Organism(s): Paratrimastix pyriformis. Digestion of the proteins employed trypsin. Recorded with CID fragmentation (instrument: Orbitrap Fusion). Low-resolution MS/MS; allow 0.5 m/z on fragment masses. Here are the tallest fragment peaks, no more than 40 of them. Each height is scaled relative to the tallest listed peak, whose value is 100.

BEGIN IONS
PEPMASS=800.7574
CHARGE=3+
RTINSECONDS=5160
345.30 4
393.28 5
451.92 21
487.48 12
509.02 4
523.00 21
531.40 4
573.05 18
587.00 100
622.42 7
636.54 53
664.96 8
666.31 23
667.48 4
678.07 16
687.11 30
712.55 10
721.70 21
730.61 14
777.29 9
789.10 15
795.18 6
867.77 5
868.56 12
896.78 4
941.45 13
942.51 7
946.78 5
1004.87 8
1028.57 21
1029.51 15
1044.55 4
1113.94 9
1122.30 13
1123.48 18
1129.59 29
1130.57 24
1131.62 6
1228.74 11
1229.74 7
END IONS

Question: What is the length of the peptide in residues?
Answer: Peptide length = 18 residues.

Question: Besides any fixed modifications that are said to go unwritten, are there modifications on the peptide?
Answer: Affirmative: a TMT 6/10/11-plex tag on the N-terminus and a TMT 6/10/11-plex tag on K2.

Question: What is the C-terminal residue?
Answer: R, arginine.

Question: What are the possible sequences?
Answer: [+229.1629]-DK[+229.1629]AEAAQVTSFQGSEFAR
Est. probability: 99%
Alternatives: none close

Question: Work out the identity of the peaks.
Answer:
* 345.30 = b1
* 393.28 = y3
* 451.92 = b4(2+)
* 487.48 = b5(2+)
* 523.00 = b6(2+)
* 587.00 = b7(2+)
* 636.54 = b8(2+)
* 666.31 = y6
* 667.48 = y6 M+1
* 678.07 = b9-H2O(2+)
* 687.11 = b9(2+)
* 721.70 = b10-H2O(2+)
* 730.61 = b10(2+)
* 777.29 = y7-NH3
* 896.78 = b13(2+)
* 941.45 = y8
* 942.51 = y8 M+1
* 1004.87 = b15(2+)
* 1028.57 = y9 or y17(2+)
* 1044.55 = b6
* 1113.94 = b17(2+)
* 1129.59 = y10
* 1130.57 = y10 M+1
* 1228.74 = y11
* 1229.74 = y11 M+1

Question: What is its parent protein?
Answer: IFT27 (PAPYR_485, A0ABQ8UVR8), residues 250 to 267.

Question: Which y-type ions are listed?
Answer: y3, y6, y8, y10 and y11.

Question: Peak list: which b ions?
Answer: b1, b4, b5, b6, b7, b8, b9, b10, b13, b15 and b17.

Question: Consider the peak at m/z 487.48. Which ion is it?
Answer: m/z 487.48 is assigned as b5(2+), that is, the first 5 residues (DKAEA), charge 2+.